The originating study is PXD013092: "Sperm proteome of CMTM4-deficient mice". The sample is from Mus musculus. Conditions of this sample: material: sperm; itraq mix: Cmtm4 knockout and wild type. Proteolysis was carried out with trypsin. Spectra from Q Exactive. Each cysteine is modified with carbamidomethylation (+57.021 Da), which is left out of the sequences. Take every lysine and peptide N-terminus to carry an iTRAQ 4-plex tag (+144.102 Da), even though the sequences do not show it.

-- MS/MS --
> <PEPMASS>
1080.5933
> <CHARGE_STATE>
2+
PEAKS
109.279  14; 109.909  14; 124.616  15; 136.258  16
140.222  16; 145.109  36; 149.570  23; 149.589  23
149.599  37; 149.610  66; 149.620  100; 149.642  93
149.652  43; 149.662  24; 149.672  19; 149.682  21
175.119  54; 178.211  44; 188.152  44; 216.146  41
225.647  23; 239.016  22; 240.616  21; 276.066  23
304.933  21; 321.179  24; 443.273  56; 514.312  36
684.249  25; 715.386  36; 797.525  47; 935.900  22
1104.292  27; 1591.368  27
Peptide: ALGGASGGYTTGPEPLVSLLR - 90%
Modifications: only the fixed ones
Chemical formula: C93[13C]3H158N25[15N]O30
Precursor mass error: +0.6 ppm
Bond coverage: 6 of 20
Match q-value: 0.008
Protein's organism: Mus musculus
Order not shown by the fragments: L2-G4, S6-G8, Y9-E14, P15-L20
Ions assigned: y1 at 175.119; y7 at 797.525; b1 at 216.146; b4 at 443.273; b5 at 514.312; b8 at 715.386; a1 at 188.152; tag ion at 145.109